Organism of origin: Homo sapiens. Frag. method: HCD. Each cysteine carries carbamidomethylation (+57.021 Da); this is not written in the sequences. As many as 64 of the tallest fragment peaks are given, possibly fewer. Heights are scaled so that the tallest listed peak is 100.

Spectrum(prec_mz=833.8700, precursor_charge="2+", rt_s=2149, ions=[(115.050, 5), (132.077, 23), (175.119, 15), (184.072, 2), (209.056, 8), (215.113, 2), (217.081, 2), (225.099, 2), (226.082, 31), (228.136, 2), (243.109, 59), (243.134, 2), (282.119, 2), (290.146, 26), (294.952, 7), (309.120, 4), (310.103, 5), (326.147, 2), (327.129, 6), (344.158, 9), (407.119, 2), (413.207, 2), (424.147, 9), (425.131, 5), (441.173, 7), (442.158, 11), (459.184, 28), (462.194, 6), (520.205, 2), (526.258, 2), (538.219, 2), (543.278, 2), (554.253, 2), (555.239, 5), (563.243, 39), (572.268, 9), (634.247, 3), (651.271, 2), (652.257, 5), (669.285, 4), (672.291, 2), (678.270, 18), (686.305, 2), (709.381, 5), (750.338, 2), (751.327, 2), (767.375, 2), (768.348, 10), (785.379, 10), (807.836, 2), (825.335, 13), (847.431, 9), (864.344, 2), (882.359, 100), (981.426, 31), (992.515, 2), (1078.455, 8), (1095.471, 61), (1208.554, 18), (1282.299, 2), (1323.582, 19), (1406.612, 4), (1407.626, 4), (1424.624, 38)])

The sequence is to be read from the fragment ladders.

Precursor m/z 833.8700 at 2+ works out to 1665.725 Da neutral mass.

y fragments, read from the C-terminus, starting with one water and one proton (19.018):
y1 175.119: +156.101 = R
y2 290.146: +115.027 = D
y4 462.194: +172.048 = a mass that would fit D + G
y5 563.243: +101.049 = T
y6 678.270: +115.027 = D
y7 825.335: +147.065 = F
y8 882.359: +57.024 = G
y9 981.426: +99.067 = V
y10 1095.471: +114.045 = N
y11 1208.554: +113.083 = L/I
y12 1323.582: +115.028 = D
y13 1424.624: +101.042 = T
Gap from the last y ion to MH+: 242.11 = a mass that would fit E + L/I, or N + Q

b ladder, starting at 1.007 for a proton, read from the N-terminus:
b2 243.109: +242.102 = a mass that would fit N + Q
b3 344.158: +101.049 = T
b4 459.184: +115.026 = D
b5 572.268: +113.084 = L/I
b6 686.305: +114.037 = N
b7 785.379: +99.074 = V

These steps get as far as [gap 242.102]TDLNVGFDT[gap 172.048]DR, leaving the gaps open. Leu and Ile weigh the same, so both are written L.

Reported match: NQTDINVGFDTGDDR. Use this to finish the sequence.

NQ accounts for the 242.102 gap (calc. 242.102).
GD accounts for the 172.048 gap (calc. 172.048).
Peptide mass: 1665.723 Da (calculated).

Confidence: almost certain, 99%
What each peak is: [(175.12, "y1"), (290.15, "y2"), (462.19, "y4"), (563.24, "y5"), (678.27, "y6"), (825.34, "y7"), (882.36, "y8"), (981.43, "y9"), (1095.47, "y10"), (1208.55, "y11"), (1323.58, "y12"), (1424.62, "y13"), (243.11, "b2"), (344.16, "b3"), (459.18, "b4"), (572.27, "b5"), (686.31, "b6"), (785.38, "b7"), (864.34, "y8-H2O"), (1406.61, "y13-H2O"), (225.10, "b2-H2O"), (226.08, "b2-NH3"), (326.15, "b3-H2O"), (327.13, "b3-NH3"), (441.17, "b4-H2O"), (442.16, "b4-NH3"), (554.25, "b5-H2O"), (555.24, "b5-NH3"), (669.29, "b6-NH3"), (767.38, "b7-H2O"), (768.35, "b7-NH3"), (215.11, "a2"), (217.08, "internal-TD"), (228.14, "internal-IN"), (1407.63, "y13-H2O 13C")]